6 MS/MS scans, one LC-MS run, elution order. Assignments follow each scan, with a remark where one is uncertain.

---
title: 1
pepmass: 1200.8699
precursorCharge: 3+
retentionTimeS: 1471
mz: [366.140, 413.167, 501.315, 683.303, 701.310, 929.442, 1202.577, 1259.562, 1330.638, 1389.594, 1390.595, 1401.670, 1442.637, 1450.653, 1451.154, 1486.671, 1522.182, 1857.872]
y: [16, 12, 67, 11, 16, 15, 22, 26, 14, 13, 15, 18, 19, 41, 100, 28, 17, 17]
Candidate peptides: not identified

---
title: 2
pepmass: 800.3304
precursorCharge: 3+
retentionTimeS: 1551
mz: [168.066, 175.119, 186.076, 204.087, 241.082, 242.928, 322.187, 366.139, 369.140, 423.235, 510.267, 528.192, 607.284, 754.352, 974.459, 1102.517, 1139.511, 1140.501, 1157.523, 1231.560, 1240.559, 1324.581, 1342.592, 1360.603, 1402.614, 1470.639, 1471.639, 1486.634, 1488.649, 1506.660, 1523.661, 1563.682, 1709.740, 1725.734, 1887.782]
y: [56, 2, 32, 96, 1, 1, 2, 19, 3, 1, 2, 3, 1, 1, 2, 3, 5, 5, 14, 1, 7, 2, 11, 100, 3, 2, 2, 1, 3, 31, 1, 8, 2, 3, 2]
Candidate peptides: unidentified

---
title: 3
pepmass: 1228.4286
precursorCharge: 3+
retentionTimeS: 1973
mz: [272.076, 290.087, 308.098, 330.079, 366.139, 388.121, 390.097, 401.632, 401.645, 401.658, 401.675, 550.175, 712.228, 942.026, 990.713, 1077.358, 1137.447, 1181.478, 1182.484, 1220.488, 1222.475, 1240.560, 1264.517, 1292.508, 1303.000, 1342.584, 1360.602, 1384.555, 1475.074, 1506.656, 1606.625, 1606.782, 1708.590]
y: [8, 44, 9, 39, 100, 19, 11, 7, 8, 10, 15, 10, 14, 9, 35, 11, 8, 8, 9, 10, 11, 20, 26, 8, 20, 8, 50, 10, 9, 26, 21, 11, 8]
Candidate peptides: none found

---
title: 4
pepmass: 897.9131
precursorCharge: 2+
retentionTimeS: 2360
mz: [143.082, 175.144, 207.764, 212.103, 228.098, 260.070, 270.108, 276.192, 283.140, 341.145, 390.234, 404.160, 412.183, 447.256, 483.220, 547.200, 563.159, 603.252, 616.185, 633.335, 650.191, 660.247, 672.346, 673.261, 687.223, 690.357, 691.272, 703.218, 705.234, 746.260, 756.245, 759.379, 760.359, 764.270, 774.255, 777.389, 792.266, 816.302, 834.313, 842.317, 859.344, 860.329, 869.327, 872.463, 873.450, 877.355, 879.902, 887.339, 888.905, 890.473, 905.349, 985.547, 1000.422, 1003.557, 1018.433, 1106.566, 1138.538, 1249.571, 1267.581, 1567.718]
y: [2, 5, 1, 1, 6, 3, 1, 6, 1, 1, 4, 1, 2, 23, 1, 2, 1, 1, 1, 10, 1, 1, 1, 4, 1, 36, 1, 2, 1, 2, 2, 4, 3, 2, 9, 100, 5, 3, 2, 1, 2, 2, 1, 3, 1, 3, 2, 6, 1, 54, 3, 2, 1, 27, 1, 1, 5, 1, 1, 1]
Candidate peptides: not identified

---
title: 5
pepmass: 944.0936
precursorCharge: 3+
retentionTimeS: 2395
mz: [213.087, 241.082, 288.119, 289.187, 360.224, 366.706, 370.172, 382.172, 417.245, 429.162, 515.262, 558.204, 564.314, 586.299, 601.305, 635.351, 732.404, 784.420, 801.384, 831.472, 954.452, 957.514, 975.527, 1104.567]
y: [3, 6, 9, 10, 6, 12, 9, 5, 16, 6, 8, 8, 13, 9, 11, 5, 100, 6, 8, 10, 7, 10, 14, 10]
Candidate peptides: none found

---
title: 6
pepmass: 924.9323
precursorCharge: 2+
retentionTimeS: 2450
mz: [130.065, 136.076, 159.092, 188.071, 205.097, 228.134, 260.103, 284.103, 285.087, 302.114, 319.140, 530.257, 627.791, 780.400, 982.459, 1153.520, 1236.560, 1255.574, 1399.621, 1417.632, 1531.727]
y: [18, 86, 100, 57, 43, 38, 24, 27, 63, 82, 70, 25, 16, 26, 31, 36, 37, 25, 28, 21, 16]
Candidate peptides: no reliable match

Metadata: The biological material was derived from Homo sapiens. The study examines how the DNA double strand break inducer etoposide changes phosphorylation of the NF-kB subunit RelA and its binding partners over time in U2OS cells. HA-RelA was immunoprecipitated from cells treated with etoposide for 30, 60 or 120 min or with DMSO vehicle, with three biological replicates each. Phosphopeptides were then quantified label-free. Experimental condition: strain: U2OS; material: cells; genotype: stable HA-RelA expression; treatment: etoposide; dose: 50 µM; time: 60 min; medium: DMEM with 10% FBS; extract: anti-HA RelA immunoprecipitation, TiO2 phosphopeptide enrichment. The peptides come from proteins digested with trypsin. Fragmentation: HCD; instrument: Q Exactive HF.